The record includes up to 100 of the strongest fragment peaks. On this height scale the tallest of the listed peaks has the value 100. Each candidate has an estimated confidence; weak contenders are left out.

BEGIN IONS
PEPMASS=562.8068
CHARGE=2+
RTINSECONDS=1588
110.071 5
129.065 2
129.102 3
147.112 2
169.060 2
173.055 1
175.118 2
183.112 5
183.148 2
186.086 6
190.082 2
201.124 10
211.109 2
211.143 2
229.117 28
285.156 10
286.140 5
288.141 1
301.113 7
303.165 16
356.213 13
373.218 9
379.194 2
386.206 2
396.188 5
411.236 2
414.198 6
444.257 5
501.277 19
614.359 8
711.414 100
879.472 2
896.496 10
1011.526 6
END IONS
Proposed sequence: LDGQPLGAPTR
Conf.: very strong, 99%
Elemental formula: C48H81N15O16 | Monoisotopic mass: 1123.5986 Da | Mass error: +0.4 ppm | Explained intensity: 84% | Protein: Laminin subunit alpha-5 (LAMA5, A0A8C0Z4K3) | Taxon: Canis lupus | Measured neutral mass: 1123.599 Da
Annotated peaks:
| m/z | ion |
|---|---|
| 175.12 | y1 |
| 373.22 | y3 |
| 444.26 | y4 |
| 501.28 | y5 |
| 614.36 | y6 |
| 711.41 | y7 |
| 356.21 | y7(2+) |
| 896.50 | y9 |
| 1011.53 | y10 |
| 229.12 | b2 |
| 286.14 | b3 |
| 414.20 | b4 |
| 411.24 | y8-H2O(2+) |
| 879.47 | y9-NH3 |
| 211.11 | b2-H2O |
| 396.19 | b4-H2O |
| 201.12 | a2 |
| 386.21 | a4 |
| 129.07 | int(GA) |
| 173.06 | int(DG) |
| 183.15 | int(PL-CO) |
| 186.09 | int(GQ) |
| 211.14 | int(PL) |
| 301.11 | int(DGQ) |

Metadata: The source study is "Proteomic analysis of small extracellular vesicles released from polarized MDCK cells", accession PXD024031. In terms of species, the sample is from Canis lupus familiaris. Experimental condition: strain: MDCK; material: small extracellular vesicles (100,000 g pellet) from conditioned medium; medium: culture medium without fetal bovine serum. The enzyme used for digestion was trypsin. Instrument used: Q Exactive.